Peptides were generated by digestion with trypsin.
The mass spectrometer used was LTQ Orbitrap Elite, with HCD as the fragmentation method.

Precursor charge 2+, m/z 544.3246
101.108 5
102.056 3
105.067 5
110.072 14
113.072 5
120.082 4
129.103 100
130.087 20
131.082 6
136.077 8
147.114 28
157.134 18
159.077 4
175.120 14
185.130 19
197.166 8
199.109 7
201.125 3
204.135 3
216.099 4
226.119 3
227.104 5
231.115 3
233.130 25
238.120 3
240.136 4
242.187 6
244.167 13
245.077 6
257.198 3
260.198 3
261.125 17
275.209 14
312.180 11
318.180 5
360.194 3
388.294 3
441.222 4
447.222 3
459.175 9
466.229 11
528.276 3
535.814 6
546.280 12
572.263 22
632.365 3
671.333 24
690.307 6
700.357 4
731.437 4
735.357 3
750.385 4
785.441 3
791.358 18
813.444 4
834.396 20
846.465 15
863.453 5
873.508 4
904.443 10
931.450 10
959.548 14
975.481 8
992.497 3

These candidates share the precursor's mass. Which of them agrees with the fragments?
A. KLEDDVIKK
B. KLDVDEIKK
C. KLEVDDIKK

Answer: B
The b and y ions that match come to 8 for A, 10 for B and 8 for C.

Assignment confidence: secure
Interpreted peaks: 129.103 is y1-H2O, 147.114 is y1, 130.087 is y1-NH3, 846.465 is y7, 275.209 is y2, 959.548 is y8, 242.187 is b2, 535.814 is p-NH3++, 101.108 is a1, 813.444 is b7, 700.357 is b6, 731.437 is y6, 632.365 is y5, 257.198 is y2-H2O, 388.294 is y3, 785.441 is a7, 102.056 is Imm-E
Looks chimeric with: GTPYVMEHR/2 at m/z 545.26, with 159.077 is b2, 175.120 is y1, 312.180 is y2, 441.222 is y3, 572.263 is y4, 671.333 is y5, 834.396 is y6, 931.450 is y7